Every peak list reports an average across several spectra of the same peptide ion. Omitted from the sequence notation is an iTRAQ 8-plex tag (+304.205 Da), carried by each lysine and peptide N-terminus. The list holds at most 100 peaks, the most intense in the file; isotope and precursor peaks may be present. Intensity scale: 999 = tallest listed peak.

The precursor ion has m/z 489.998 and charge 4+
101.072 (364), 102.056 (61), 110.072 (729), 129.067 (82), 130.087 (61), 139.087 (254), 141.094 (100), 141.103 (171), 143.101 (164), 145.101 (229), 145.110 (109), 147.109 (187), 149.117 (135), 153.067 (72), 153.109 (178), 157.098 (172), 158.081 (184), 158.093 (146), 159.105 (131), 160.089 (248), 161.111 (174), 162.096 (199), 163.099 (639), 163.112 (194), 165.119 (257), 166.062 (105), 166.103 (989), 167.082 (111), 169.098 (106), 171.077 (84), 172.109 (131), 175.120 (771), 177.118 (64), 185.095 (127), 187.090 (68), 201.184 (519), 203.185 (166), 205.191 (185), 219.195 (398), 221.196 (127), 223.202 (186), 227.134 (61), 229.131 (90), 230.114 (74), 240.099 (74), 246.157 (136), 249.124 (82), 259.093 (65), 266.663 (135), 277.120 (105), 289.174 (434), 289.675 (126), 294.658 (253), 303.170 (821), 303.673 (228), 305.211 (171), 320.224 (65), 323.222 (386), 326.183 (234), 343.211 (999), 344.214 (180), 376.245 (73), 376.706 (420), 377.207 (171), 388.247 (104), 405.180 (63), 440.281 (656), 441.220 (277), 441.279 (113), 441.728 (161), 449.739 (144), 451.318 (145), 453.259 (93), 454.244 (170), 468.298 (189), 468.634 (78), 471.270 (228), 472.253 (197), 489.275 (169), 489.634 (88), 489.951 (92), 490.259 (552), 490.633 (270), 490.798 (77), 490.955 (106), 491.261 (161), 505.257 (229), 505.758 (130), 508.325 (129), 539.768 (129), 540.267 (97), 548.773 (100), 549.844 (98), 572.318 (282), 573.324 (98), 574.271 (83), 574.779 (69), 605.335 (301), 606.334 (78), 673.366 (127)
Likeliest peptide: YHFEQSSTTTQPAR
Conf.: 0.99
Mods: only the fixed ones
Elemental formula: C78[13C]7H129N24[15N]O28
Calculated mass: 1955.9644 Da
Protein: Cytochrome bd-I ubiquinol oxidase subunit 1 (cydA, P0ABJ9)
Protein positions: 509-522
Species: Escherichia coli
Residues whose order the peaks leave open: Y1-H2, E4-Q5, S7-T8
Explained peaks: 101.072 is immonium Q | 102.056 is immonium E | 110.072 is immonium H | 158.093 is y1-17 | 172.109 is y3(2+) | 175.120 is y1 | 229.131 is y2-17 | 246.157 is y2 | 303.170 is b2(2+) | 303.673 is b2(2+) M+1 | 305.211 is whole tag | 326.183 is y3-17 | 343.211 is y3 | 344.214 is y3 M+1 | 376.706 is b3(2+) | 377.207 is b3(2+) M+1 | 405.180 is FEQ internal | 440.281 is a1 | 441.279 is a1 M+1 | 453.259 is y4-18 | 454.244 is y4-17 | 471.270 is y4 | 505.257 is b5(2+) | 505.758 is b5(2+) M+1 | 539.768 is b6-18(2+) | 540.267 is b6-18(2+) M+1 | 548.773 is b6(2+) | 572.318 is y5 | 573.324 is y5 M+1 | 605.335 is b2 | 606.334 is b2 M+1 | 673.366 is y6

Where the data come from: The sample was obtained from Escherichia coli. Acquired with HCD fragmentation.